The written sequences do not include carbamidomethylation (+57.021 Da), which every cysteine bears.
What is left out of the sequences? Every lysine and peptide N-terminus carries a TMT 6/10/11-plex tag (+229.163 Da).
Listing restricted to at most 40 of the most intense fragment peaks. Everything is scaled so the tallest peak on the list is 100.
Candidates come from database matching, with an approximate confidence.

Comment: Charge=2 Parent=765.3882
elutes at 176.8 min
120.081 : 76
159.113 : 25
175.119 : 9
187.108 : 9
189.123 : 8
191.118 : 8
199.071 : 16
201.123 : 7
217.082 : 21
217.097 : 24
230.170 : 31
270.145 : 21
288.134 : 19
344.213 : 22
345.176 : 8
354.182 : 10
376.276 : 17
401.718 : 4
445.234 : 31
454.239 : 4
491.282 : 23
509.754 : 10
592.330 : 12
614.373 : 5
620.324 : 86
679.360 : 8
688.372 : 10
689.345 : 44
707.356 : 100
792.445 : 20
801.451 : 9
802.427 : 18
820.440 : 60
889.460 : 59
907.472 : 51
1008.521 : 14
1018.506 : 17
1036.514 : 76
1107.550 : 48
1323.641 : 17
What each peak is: 120.081 [immonium F]; 159.113 [internal SV-CO]; 187.108 [internal SV]; 189.123 [y2]; 199.071 [internal ES-H2O]; 201.123 [internal SL]; 217.082 [internal ES]; 230.170 [tag ion]; 344.213 [b1]; 491.282 [b2]; 592.330 [a3]; 620.324 [b3]; 679.360 [a4]; 689.345 [b4-H2O]; 707.356 [b4]; 792.445 [a5]; 802.427 [b5-H2O]; 820.440 [b5]; 889.460 [b6-H2O]; 907.472 [b6]; 1008.521 [a7]; 1018.506 [b7-H2O]; 1036.514 [b7]; 1107.550 [b8]; 1323.641 [b10-H2O]
Possible peptides:
  NFESLSEAFSVA (0.99)
Chemical formula: C66[13C]4H105N14[15N]O23
Theoretical neutral mass: 1528.7612 Da
Error: +0.4 ppm
Intensity explained: 82%
From protein: Dolichyl-diphosphooligosaccharide--protein glycosyltransferase subunit 2 (RPN2, P04844)
Position in protein: 245-256
Cleavage: one end was not made by the enzyme
Residues the ladder does not order: F9-S10, V11-A12

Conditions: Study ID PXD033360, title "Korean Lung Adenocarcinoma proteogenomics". The sample was prepared from Homo sapiens. The sample: material: lung tissue; clinical group: never-smoker lung adenocarcinoma without EGFR or ALK alteration; extract: tryptic peptides, high-pH reversed-phase fraction, global proteome; fraction: 20. The proteins were cleaved with trypsin. The spectra come from Q Exactive, and fragmentation was by HCD.